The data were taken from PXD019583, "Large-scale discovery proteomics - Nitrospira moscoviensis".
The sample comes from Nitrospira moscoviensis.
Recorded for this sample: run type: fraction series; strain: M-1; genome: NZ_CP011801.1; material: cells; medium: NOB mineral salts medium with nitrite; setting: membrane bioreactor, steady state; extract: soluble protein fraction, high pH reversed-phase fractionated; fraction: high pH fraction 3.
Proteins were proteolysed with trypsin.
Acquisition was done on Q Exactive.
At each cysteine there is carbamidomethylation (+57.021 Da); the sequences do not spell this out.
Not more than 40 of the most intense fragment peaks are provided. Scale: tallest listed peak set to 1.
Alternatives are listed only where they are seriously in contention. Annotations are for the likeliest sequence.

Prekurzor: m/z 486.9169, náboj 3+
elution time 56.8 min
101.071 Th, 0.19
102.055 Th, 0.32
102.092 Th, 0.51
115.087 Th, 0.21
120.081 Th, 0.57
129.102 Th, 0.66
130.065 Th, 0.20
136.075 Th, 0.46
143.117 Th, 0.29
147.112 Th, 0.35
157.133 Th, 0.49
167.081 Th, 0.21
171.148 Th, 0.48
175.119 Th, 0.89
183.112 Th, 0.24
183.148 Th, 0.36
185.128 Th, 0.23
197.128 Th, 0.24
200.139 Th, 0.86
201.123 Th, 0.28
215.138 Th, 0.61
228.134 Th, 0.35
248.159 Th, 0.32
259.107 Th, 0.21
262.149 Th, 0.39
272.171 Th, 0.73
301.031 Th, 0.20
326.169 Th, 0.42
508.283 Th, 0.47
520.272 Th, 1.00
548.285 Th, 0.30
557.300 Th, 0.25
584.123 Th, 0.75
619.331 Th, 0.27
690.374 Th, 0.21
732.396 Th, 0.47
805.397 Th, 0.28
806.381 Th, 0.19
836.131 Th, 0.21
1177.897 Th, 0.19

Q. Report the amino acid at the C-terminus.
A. That is lysine (K).

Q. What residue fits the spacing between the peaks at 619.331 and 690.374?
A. It works out to 71.043, which fits alanine (A) (residue mass 71.037).

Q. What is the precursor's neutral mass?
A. It is 1457.729 Da, since (m/z − 1.00728) × 3 gives that value.

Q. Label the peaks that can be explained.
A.
- y1 +K, 147.112
- y2 +T, 248.159
- y5 +GNT, 520.272
- y6 +V, 619.331
- y7 +A, 690.374
- y8 +D, 805.397
- y10 2+ +PL, 508.283
- b2 +NI, 228.134
- y1-H2O, 129.102
- a2, 200.139
- DPL internal, 326.169

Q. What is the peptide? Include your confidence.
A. NITDPLDAVGNTTK 0.99

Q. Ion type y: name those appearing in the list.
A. y1, y2, y5, y6, y7, y8 and y10.

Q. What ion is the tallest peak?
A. That's y5 at m/z 520.272, in other words the last 5 residues (GNTTK), charge 1+.